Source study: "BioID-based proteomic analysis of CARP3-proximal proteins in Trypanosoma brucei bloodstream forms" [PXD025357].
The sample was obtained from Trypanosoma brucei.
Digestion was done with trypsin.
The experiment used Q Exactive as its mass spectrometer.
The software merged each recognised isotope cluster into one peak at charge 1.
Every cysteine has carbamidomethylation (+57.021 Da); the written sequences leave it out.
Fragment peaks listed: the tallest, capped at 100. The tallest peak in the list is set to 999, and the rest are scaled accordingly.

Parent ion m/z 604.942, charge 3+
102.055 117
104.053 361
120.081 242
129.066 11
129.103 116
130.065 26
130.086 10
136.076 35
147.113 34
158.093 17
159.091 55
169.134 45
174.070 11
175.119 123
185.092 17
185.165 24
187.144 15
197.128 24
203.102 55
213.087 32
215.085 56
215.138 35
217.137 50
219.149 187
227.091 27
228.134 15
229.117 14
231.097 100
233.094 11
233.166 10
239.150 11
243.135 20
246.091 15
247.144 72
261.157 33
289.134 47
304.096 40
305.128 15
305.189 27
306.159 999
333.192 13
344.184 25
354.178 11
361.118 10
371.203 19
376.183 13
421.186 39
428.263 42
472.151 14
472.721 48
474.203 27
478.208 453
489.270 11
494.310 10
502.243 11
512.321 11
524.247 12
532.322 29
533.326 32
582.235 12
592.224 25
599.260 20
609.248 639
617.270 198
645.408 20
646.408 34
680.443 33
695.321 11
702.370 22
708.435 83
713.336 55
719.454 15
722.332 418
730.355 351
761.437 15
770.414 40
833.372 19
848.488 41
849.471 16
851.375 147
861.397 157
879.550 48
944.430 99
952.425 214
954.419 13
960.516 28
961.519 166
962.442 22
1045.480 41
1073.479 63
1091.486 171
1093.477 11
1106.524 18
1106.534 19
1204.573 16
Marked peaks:
y1: 175.12
y2: 306.16
y3: 421.19
y4: 478.21
y5: 609.25
y5^2: 305.13
y6: 722.33
y7: 851.38
y8: 952.43
b3: 371.20
b4: 502.24
b5: 617.27
b6: 730.36
b7: 861.40
b8: 962.44
b9: 1091.49
b10: 1204.57
y1-NH3: 158.09
y2-NH3: 289.13
y4-NH3^2: 231.10
y5-NH3: 592.22
y7-H2O: 833.37
b2-H2O: 239.15
b2-H2O^2: 120.08
b3-NH3: 354.18
b8-H2O: 944.43
b8-H2O^2: 472.72
b9-H2O: 1073.48
precursor-NH3^3: 599.26
int. MT-H2O: 215.09
int. EL-CO: 215.14
int. DL: 229.12
int. MT: 233.09
int. EL: 243.14
int. NM: 246.09
int. MGD: 304.10
int. TEL: 344.18
int. NMD: 361.12
int. NMDL: 474.20
E immonium: 102.06
M immonium: 104.05
Peptide matches: {"KQNMDLMTELMGDMR": "very strong, 99%"}
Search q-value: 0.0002
Protein match: Microtubule-associated protein (Tb11.01.3805, Q382Y3)
Taxon: Trypanosoma brucei
Precursor neutral mass: 1811.804 Da
Residues the ladder does not order: K1-N3